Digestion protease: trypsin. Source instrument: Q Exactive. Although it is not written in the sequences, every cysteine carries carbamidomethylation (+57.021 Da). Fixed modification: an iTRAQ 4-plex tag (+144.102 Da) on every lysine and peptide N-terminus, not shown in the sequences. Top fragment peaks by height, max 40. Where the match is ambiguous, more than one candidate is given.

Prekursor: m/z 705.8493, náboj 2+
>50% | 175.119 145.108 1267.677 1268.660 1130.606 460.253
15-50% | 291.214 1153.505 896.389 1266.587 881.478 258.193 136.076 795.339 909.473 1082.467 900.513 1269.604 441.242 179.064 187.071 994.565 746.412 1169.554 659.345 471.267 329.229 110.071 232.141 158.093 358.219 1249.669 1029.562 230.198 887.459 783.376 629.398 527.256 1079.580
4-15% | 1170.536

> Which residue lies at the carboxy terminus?
Arginine (R).

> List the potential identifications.
LAWTSGTNCTR (99%)

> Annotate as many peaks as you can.
145.108 cleaved tag; 158.093 y1-NH3; 175.119 y1; 230.198 a1; 258.193 b1; 329.229 b2; 795.339 y7; 896.389 y8; 1082.467 y9; 1153.505 y10

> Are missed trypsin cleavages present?
The peptide contains none.

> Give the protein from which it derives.
Non-selective voltage-gated ion channel VDAC2 (Vdac2, Q60930), residues 220 to 230.